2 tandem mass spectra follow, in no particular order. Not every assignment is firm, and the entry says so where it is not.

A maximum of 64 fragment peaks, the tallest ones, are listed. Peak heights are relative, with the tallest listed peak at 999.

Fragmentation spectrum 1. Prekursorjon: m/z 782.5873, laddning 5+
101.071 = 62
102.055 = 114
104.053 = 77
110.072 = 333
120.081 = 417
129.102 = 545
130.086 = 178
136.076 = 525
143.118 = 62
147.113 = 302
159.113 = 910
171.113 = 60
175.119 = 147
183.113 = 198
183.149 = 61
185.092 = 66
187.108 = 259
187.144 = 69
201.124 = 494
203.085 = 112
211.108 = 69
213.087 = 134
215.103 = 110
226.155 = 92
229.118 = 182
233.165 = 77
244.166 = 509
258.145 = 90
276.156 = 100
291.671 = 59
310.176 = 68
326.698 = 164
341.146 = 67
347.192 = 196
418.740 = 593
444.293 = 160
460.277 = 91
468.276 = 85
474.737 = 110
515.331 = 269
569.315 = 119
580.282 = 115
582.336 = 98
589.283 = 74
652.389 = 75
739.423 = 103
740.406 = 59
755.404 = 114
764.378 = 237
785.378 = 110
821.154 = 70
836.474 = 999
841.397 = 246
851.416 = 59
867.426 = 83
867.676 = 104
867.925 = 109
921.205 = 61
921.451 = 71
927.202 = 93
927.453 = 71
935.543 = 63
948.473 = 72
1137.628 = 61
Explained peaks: [(175.119, "y(1)"), (444.293, "y(4)"), (515.331, "y(5)"), (652.389, "y(6)"), (326.698, "y(6)²⁺"), (739.423, "y(7)"), (836.474, "y(8)"), (418.740, "y(8)²⁺"), (935.543, "y(9)"), (468.276, "y(9)²⁺"), (101.071, "imm Q"), (102.055, "imm E"), (110.072, "imm H"), (120.081, "imm F"), (136.076, "imm Y")]
First choice: DQYELLC(cam)LN(deam)NSRAPVDAFKEC(cam)HLAQVPSHAVVAR
Est. probability: 20%
Other candidates: DQYELLC(cam)LNN(deam)SRAPVDAFKEC(cam)HLAQVPSHAVVAR - 15%; DQ(deam)YELLC(cam)LNNSRAPVDAFKEC(cam)HLAQVPSHAVVAR - 10%; DQYELLC(cam)LNNSRAPVDAFKEC(cam)HLAQ(deam)VPSHAVVAR - 5%

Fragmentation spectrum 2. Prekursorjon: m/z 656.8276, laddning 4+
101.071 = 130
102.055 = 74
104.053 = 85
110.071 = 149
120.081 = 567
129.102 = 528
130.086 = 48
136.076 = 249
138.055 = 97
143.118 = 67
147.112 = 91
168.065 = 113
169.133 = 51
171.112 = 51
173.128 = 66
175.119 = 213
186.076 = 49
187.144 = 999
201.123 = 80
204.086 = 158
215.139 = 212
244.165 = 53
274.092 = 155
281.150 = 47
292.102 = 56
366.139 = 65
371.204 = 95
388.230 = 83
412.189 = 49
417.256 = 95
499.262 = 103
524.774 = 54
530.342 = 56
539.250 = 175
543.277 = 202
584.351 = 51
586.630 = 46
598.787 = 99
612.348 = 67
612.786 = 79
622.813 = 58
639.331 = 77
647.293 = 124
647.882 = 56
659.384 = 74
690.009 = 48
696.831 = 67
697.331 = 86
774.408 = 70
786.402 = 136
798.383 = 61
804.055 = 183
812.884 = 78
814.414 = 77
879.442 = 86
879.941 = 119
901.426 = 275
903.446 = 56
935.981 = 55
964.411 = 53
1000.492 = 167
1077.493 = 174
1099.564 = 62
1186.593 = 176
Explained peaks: [(175.119, "y(1)"), (388.230, "y(3)"), (639.331, "y(5)"), (786.402, "y(6)"), (901.426, "y(7)"), (1000.492, "y(8)"), (1099.564, "y(9)"), (1186.593, "y(10)"), (804.055, "y(20)³⁺"), (215.139, "b(2)"), (371.204, "y(3)-NH3"), (187.144, "a(2)"), (102.055, "imm E"), (110.071, "imm H"), (120.081, "imm F")]
First choice: TILD(-h2o)DLRTEDHFSVVDFNHNVR
Est. probability: 10%
Other candidates: TILDD(-h2o)LRTEDHFSVVDFNHNVR - 10%; TILDDLRTED(-h2o)HFSVVDFNHNVR - 10%; TILDDLRT(-h2o)EDHFSVVDFNHNVR - 5%
These differ only in where the modification sits.

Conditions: Protein digestion was performed with trypsin. Mass spectrometer: Q Exactive HF-X.